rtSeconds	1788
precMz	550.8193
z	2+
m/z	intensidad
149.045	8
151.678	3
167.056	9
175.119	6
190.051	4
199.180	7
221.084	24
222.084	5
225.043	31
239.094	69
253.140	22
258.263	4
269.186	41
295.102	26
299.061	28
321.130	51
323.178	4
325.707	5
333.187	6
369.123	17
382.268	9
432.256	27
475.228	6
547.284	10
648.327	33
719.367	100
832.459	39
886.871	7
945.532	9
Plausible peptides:
  [+42.0106]-ILIATDVASR | leaning, 80%
  [+42.0106]-ILLATDVASR | doubtful, 20%
The I/L forms fit the peaks equally well.
Interpreted peaks (first sequence): y1 = 175.12 | b2 = 269.19 | y3 = 333.19 | b3 = 382.27 | y4 = 432.26 | y5 = 547.28 | y6 = 648.33 | y7 = 719.37 | y8 = 832.46 | y9 = 945.53

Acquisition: Derived from Homo sapiens. Sample details: run type: fraction series; strain: Jurkat; material: cell lysate; extract: ubiquitinated peptides (COFRADIC enrichment); method: Q Exactive. Digest: trypsin. Fragmentation type: HCD.